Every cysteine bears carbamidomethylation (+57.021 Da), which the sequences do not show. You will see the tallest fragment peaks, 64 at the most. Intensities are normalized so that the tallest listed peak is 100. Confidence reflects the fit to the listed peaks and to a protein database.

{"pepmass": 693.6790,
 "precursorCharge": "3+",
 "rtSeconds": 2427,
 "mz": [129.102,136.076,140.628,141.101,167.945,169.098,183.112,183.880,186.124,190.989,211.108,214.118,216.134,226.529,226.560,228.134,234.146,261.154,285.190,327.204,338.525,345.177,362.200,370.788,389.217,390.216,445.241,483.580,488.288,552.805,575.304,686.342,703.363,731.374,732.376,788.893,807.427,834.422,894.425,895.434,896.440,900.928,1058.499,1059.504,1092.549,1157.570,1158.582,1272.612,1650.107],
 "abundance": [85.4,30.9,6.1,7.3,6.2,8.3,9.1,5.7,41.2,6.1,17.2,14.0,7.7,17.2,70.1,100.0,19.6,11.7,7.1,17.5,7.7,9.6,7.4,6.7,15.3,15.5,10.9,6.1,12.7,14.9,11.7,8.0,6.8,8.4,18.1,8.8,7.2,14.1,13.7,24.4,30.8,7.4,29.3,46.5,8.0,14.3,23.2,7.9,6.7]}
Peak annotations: 234.15 = y2+ +SK, 362.20 = y3+ +Q, 575.30 = y5+ +NV, 703.36 = y6+ +Q, 834.42 = y7+ +M, 788.89 = y13++, 186.12 = b2+ +GK, 285.19 = b3+ +V, 129.10 = y1-H2O+, 216.13 = y2-H2O+, 345.18 = y3-NH3+, 686.34 = y6-NH3+, 169.10 = b2-NH3+
Putative peptide: GKVSMKEVEEQMQNVQSK
Posterior probability: 90%
Elemental formula: C85H147N25O31S2
Monoisotopic mass: 2078.0136 Da
Error: +0.7 ppm
Matched intensity: 26%
Backbone bonds with an ion: 8 of 17
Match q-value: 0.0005
Protein: Tubulin beta chain (FOMPIDRAFT_1025416, S8DUQ8)
Order not shown by the fragments: G1-K2, S4-M5, K6-Q11, N14-V15, S17-K18

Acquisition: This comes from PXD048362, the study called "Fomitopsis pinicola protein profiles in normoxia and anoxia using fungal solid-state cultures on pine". The sample comes from Fomitopsis pinicola. enzyme=trypsin. The instrument in this experiment was Orbitrap Exploris 480.